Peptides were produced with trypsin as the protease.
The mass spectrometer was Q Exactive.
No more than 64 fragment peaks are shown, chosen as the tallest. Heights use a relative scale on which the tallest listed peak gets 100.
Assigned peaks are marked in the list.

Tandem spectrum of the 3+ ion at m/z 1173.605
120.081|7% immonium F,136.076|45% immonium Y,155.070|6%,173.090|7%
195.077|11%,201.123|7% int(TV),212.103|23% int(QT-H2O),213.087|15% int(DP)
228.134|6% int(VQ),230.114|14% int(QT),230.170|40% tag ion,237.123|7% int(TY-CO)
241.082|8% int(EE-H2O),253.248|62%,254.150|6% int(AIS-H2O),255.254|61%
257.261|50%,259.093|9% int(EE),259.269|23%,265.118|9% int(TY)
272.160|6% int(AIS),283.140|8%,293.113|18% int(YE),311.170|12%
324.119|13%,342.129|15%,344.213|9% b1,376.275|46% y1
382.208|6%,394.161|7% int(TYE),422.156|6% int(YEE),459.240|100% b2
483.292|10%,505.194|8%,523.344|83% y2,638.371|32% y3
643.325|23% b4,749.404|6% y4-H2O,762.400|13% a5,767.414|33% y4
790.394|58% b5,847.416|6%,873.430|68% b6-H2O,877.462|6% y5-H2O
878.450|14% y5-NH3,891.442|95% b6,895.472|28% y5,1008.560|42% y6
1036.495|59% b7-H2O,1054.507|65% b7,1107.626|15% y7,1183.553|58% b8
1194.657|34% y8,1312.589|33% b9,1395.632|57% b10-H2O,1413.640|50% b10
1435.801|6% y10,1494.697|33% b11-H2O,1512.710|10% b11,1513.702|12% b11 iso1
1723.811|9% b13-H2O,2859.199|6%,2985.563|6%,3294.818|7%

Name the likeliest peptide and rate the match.
1. (tmt)-NDPSFTYEETVQTAISALQSVLQEDFK(tmt), probability 99%